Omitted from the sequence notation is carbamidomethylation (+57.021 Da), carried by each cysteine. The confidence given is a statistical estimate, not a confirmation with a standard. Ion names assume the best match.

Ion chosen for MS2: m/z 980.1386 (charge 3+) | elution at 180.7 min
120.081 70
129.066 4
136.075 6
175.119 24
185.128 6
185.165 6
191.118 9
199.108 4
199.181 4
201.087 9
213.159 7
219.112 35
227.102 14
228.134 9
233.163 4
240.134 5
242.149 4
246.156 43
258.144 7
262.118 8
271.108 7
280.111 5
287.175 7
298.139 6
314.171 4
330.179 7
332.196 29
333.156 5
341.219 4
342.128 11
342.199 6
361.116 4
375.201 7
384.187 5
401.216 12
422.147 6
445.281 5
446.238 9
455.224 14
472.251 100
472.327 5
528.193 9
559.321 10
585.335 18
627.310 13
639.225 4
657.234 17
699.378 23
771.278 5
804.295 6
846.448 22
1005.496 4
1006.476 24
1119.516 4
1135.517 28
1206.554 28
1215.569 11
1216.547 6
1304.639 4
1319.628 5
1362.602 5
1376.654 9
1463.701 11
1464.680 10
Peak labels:
- 175.119: y(1) +R
- 246.156: y(2) +A
- 375.201: y(3) +E
- 472.251: y(4) +P
- 585.335: y(5) +L
- 699.378: y(6) +N
- 846.448: y(7) +F
- 1006.476: y(8) +C
- 1135.517: y(9) +E
- 1206.554: y(10) +A
- 1319.628: y(11) +L
- 1376.654: y(12) +G
- 1463.701: y(13) +S
- 219.112: b(2) +FA
- 332.196: b(3) +I
- 445.281: b(4) +I
- 559.321: b(5) +N
- 455.224: y(4)-NH3
- 191.118: a(2)
- 185.128: int AI
- 199.108: int PE-CO
- 201.087: int AE
- 227.102: int PE
- 228.134: int IN
- 240.134: int LSG-H2O
- 242.149: int GLA
- 258.144: int LSG
- 262.118: int FN
- 298.139: int PEA
- 314.171: int LAE
- 341.219: int IIN
- 361.116: int AEC
- 422.147: int CFN
- 120.081: F immonium
Match: FAIINPENGEEFLSGLAECFNLPEAR as its M+1 isotope, high, 90%
Elemental formula: C131H197N33O42S
Monoisotopic mass: 2936.4015 Da
Share of listed intensity explained: 74%
Measured neutral mass: 2937.394 Da (M+1 peak)
Order taken from the database: F1-A2, P6-L13

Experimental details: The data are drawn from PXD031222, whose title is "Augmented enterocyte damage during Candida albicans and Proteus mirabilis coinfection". Organisms in this study: Candida albicans and Proteus mirabilis HI4320. Recorded for this sample: strain: HI4320; medium: KBM cell culture medium; treatment: none (unconditioned medium); time: 5 h. The protease used was trypsin. What were the spectra measured on? Q Exactive HF.